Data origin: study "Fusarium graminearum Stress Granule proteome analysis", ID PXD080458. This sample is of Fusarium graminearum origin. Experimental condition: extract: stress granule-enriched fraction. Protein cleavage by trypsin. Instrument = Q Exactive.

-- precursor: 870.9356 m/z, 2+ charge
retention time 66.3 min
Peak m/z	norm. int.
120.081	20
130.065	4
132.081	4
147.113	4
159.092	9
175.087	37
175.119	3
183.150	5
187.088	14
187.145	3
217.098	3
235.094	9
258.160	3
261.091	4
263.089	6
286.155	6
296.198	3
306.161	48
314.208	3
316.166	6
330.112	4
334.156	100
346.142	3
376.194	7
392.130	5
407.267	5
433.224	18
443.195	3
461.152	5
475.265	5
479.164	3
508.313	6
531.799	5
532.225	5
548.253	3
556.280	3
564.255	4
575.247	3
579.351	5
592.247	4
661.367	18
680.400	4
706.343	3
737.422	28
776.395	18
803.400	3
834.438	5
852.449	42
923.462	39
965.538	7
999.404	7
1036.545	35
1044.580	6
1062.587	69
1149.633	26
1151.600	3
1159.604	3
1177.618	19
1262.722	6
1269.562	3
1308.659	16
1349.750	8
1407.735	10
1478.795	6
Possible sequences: {"FWVMDPIDGTATFLK": "99%"}
Mass error: -1.5 ppm | Intensity explained: 58% | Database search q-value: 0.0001 | From protein: 3'(2'),5'-bisphosphate nucleotidase (FUG_LOCUS425975, A0A2H3HLV9) | Order not shown by the fragments: F1-W2, F13-L14
Ion assignments:
y1: 147.113
y3: 407.267
y4: 508.313
y5: 579.351
y6: 680.400
y7: 737.422
y8: 852.449
y9: 965.538
y10: 1062.587
y10 2+: 531.799
y11: 1177.618
y12: 1308.659
y13: 1407.735
b2: 334.156
b3: 433.224
y8-H2O: 834.438
y10-H2O: 1044.580
y11-H2O: 1159.604
a2: 306.161
WV-CO internal: 258.160
WV internal: 286.155
VMD internal: 346.142
VMDP internal: 443.195
WVMD internal: 532.225
immonium F: 120.081
immonium W: 159.092